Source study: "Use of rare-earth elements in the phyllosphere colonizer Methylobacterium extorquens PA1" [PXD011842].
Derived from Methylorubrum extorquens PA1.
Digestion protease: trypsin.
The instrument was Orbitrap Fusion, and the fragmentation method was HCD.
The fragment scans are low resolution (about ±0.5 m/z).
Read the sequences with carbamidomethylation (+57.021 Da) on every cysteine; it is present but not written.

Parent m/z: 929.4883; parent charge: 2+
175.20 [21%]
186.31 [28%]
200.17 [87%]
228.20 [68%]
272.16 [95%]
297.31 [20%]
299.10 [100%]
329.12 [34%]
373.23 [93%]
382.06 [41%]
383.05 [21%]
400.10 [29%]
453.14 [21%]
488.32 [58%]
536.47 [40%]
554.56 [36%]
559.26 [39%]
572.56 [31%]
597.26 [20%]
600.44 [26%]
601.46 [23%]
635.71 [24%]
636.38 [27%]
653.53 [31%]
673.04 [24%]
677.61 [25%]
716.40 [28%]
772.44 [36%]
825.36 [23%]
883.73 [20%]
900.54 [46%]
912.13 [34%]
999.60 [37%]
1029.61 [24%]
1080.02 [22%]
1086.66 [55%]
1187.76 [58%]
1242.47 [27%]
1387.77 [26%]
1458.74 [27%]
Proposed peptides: {"NLATATVTSVQNVAN[+0.9840]TPR": "secure"}
Modified residues: deamidation on N15
Elemental formula: C77H132N24O29
Monoisotopic mass: 1856.9592 Da
Error: +1.5 ppm
Measured neutral mass: 1856.962 Da
Fragment matches:
b3	299.10
y2	272.16
y3	373.23
a2	200.17
b2	228.20
y4	488.32
y11	1187.76
y10	1086.66
y8	900.54
y5	559.26
y9	999.60
y7 or b8	772.44
b6	572.56
b4	400.10
y14	1458.74
y13	1387.77
y1	175.20